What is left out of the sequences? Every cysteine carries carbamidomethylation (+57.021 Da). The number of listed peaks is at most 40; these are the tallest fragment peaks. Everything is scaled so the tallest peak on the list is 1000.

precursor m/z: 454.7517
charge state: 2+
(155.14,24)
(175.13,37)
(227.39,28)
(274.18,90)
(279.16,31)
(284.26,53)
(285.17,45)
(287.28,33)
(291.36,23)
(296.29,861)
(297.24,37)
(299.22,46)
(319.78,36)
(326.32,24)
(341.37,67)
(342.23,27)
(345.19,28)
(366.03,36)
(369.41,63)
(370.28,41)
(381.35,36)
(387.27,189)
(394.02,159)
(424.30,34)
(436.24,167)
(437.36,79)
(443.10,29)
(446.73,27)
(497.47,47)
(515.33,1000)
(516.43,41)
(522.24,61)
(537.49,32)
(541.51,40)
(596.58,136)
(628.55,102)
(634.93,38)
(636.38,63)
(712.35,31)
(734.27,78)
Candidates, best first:
1. S(+79.97)LLQLVR [98%]
Mods: phosphorylation on S1; Elemental formula: C37H70N11O13P; Calculated monoisotopic mass: 907.4892 Da; Bonds covered: 3 of 6; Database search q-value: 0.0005; Order taken from the database: S1-L3, V6-R7
Annotation:
y(2) 274.18
y(3) 387.27
y(4) 515.33
b(4) 522.24

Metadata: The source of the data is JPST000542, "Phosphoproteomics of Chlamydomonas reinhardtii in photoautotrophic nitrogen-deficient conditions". Recorded for this sample: organism: Chlamydomonas reinhardtii; material: cells; genotype: tar1-1 mutant; medium: photoautotrophic, nitrogen-deficient, air with 5% CO2. Proteolysis was carried out with trypsin. The peptides were measured on LTQ Orbitrap.